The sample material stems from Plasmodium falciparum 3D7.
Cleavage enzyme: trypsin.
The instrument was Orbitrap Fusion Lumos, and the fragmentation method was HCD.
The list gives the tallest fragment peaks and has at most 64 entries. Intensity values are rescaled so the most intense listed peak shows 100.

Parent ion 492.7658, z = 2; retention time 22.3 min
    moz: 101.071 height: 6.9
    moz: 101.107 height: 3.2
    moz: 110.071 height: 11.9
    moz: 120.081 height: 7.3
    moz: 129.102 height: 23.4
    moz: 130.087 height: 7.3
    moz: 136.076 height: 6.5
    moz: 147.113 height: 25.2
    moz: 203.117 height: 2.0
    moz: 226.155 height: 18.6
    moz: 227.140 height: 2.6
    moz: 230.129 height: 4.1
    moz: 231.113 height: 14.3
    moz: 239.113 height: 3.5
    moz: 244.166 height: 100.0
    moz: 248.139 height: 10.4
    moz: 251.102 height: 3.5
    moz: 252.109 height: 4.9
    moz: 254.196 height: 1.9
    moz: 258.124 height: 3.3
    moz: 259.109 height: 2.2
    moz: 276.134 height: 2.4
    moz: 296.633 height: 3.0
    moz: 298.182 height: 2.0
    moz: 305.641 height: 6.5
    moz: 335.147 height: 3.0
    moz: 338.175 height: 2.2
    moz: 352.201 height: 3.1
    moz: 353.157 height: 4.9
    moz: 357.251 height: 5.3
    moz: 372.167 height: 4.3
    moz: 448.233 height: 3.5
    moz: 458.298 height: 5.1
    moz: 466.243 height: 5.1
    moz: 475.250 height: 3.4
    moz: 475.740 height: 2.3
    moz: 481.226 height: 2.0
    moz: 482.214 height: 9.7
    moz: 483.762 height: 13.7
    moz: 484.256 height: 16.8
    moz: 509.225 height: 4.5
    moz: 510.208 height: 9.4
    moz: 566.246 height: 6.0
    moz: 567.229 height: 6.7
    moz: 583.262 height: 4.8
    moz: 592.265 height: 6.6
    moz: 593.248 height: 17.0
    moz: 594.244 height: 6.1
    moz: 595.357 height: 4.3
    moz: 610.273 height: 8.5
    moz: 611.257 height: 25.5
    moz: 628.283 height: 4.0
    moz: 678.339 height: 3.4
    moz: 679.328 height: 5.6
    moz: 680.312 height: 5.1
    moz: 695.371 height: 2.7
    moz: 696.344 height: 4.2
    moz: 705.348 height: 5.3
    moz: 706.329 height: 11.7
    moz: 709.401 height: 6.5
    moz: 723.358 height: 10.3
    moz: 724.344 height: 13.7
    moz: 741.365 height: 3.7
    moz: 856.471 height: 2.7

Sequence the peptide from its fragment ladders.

Neutral precursor mass: 983.517 Da, from m/z 492.7658 at charge 2+.

y ions read from the C-terminal end; the starting point is water plus a proton (19.018):
y1 147.113: +128.095 = K
y2 244.166: +97.053 = P
y3 357.251: +113.085 = L/I
y4 458.298: +101.047 = T
y5 595.357: +137.059 = H
y6 709.401: +114.044 = N
y7 856.471: +147.070 = F
From the final y ion to the whole peptide (MH+): 128.05 = Q

b ladder, starting at 1.007 for a proton, read from the N-terminus:
b2 276.134: +275.127 = a gap (could be F + Q, or K + M(+15.99), in either order)
b? 628.283: +352.149 = residues not identified by this step
b? 741.365: +113.082 = L/I
Subtracting water and the last b ion from MH+: 225.15 = a gap (could be K + P, in either order)

We match the spectrum to QFNHTLPK, calculated mass 983.519 Da. The steps do not tell L from I, so the letters chosen there are not shown by the ladders.

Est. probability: 99%
Labelled peaks:
m/z 101.071: a1
m/z 101.107: imm. K
m/z 110.071: imm. H
m/z 120.081: imm. F
m/z 129.102: y1-H2O
m/z 130.087: y1-NH3
m/z 147.113: y1
m/z 226.155: y2-H2O
m/z 227.140: y2-NH3
m/z 239.113: int(HT)
m/z 244.166: y2
m/z 248.139: a2
m/z 252.109: int(NH)
m/z 258.124: b2-H2O
m/z 259.109: b2-NH3
m/z 276.134: b2
m/z 298.182: y5^2+
m/z 305.641: b5-H2O^2+
m/z 335.147: int(NHT-H2O)
m/z 352.201: int(HTL)
m/z 353.157: int(NHT)
m/z 357.251: y3
m/z 372.167: b3-H2O
m/z 458.298: y4
m/z 466.243: int(NHTL)
m/z 483.762: parent-H2O^2+
m/z 484.256: parent-NH3^2+
m/z 509.225: b4-H2O
m/z 510.208: b4-NH3
m/z 595.357: y5
m/z 610.273: b5-H2O
m/z 611.257: b5-NH3
m/z 628.283: b5
m/z 709.401: y6
m/z 723.358: b6-H2O
m/z 724.344: b6-NH3
m/z 741.365: b6
m/z 856.471: y7